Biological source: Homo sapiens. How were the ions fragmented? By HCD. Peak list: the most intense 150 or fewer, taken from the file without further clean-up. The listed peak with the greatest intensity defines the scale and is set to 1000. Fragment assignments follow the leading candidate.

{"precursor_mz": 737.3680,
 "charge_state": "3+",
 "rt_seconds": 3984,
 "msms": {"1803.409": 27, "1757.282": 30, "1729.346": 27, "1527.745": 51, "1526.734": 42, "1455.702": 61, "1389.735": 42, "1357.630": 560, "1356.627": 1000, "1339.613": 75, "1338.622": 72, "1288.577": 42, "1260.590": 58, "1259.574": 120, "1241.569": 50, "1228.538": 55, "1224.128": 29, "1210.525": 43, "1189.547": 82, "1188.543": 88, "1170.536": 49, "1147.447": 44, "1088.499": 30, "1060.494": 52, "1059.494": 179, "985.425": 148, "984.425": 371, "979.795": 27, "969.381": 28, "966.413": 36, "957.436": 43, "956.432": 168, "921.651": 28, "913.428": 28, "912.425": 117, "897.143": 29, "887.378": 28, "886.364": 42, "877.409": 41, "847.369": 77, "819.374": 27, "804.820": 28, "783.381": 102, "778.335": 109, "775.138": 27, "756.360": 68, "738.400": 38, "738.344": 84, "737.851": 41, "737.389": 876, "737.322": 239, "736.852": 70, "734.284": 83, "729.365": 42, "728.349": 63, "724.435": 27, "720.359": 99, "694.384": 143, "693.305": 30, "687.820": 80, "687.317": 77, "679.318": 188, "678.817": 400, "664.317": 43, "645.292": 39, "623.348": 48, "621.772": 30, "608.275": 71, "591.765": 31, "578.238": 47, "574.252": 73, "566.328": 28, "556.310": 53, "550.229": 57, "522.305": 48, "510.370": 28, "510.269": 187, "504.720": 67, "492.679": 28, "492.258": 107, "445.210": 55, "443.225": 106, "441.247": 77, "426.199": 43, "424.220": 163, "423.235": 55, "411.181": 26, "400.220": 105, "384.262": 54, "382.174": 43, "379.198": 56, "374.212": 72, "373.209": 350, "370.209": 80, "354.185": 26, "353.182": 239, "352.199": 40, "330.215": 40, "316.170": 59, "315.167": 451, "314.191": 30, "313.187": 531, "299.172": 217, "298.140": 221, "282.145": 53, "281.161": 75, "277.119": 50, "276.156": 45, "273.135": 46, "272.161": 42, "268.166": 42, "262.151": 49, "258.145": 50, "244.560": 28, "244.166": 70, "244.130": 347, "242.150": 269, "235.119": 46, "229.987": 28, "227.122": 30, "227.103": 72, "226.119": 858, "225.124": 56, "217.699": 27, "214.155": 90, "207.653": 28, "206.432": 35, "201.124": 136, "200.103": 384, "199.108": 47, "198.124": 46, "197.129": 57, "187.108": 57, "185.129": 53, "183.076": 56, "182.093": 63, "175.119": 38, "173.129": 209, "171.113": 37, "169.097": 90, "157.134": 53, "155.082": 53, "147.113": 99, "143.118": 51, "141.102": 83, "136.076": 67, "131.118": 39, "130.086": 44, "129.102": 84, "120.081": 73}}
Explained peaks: 147.113 (y1 +K); 276.156 (y2 +E); 373.209 (y3 +P); 187.108 (y3^2); 510.269 (y4 +H); 623.348 (y5 +I); 783.381 (y6 +C[Carbamidomethyl]); 912.425 (y7 +E); 1059.494 (y8 +F); 1188.543 (y9 +E); 1259.574 (y10 +A); 1356.627 (y11 +P); 678.817 (y11^2); 1455.702 (y12 +V); 728.349 (y12^2); 1526.734 (y13 +A); 244.130 (b2 +[Carbamyl]-SL); 315.167 (b3 +A); 443.225 (b4 +Q); 556.310 (b5 +L); 129.102 (y1-H2O); 130.086 (y1-NH3); 258.145 (y2-H2O); 492.258 (y4-H2O); 1170.536 (y9-H2O); 1241.569 (y10-H2O); 621.772 (y10-NH3^2); 1338.622 (y11-H2O); 1339.613 (y11-NH3); 226.119 (b2-H2O); 426.199 (b4-NH3); 141.102 (int. PA-CO); 143.118 (int. AV-CO); 157.134 (int. LA-CO); 169.097 (int. PA); 171.113 (int. AV); 185.129 (int. LA); 197.129 (int. VP); 199.108 (int. PE-CO); 200.103 (int. AQ); 214.155 (int. QL-CO); 227.103 (int. PE); 235.119 (int. HP); 242.150 (int. QL); 268.166 (int. AVP); 277.119 (int. EF); 298.140 (int. PAE); 299.172 (int. QAV); 313.187 (int. LAQ); 370.209 (int. QLQ); 411.181 (int. C[Carbamidomethyl]IH); 441.247 (int. AQLQ); 445.210 (int. PAEF); 574.252 (int. PAEFE); 734.284 (int. PAEFEC[Carbamidomethyl]); 120.081 (immonium F); 227.122 (b2-H2O+i); 314.191 (int. LAQ+i); 316.170 (b3+i); 374.212 (y3+i); 679.318 (y11^2+i); 913.428 (y7+i); 1060.494 (y8+i); 1189.547 (y9+i); 1357.630 (y11+i); 1527.745 (y13+i)
Interpretation: [Carbamyl]-SLAQLQAVPAEFEC[Carbamidomethyl]IHPEK
Assignment confidence: very high, 99%
Elemental formula: C97H152N26O31S
Calculated monoisotopic mass: 2209.0838 Da
Explained intensity: 60%
Source protein: Copine-1 (CPNE1, Q99829)
Protein positions: 230-248